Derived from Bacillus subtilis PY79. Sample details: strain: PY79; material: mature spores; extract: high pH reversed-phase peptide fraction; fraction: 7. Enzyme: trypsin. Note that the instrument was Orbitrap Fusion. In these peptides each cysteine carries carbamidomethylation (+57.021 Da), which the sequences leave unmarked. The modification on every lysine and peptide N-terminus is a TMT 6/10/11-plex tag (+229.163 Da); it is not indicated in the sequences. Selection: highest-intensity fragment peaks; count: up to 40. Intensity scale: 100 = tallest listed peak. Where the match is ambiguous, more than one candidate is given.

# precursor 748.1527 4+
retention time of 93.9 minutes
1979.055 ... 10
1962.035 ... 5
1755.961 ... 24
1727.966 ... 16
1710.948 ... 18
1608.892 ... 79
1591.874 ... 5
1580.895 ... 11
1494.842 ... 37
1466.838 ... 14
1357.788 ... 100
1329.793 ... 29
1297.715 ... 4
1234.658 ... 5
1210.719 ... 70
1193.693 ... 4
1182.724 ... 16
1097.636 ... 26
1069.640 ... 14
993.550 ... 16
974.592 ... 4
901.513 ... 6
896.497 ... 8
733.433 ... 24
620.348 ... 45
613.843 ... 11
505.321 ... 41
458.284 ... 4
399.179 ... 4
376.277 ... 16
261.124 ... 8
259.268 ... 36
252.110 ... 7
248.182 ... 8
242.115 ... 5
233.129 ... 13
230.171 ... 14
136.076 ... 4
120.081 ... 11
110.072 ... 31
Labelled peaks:
376.277 → y1 +K
505.321 → y2 +E
620.348 → y3 +N(+0.98)
733.433 → y4 +L
896.497 → y5 +Y
993.550 → y6 +P
1234.658 → y9 +PGS
458.284 → b2 +LD
901.513 → b5 +RWT
1097.636 → b7 +PV
1210.719 → b8 +L
1357.788 → b9 +F
1494.842 → b10 +H
1608.892 → b11 +N
1755.961 → b12 +F
1193.693 → b8-NH3
1591.874 → b11-NH3
1979.055 → b15-H2O
1069.640 → a7
1182.724 → a8
1329.793 → a9
1580.895 → a11
1727.966 → a12
233.129 → int. PY-CO
242.115 → int. PGS
252.110 → int. HN
261.124 → int. PY
399.179 → int. FHN
110.072 → immonium H
120.081 → immonium F
136.076 → immonium Y
230.171 → whole tag
Peptide: LDRWTPVLFHNFPGSPYLN(+0.98)EK
Posterior probability: 0.99
Mods: deamidation on N19
Molecular formula: C136[13C]8H211N31[15N]2O36
Calculated mass: 2988.5904 Da
Error: -2.9 ppm
Bonds covered: 14 of 20
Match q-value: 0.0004
Protein match: Putative sporulation hydrolase CotR (cotR, O06996)
Observed mass: 2988.582 Da
Stretches of unproven order: L1-D2, R3-T5, P6-V7, P13-S15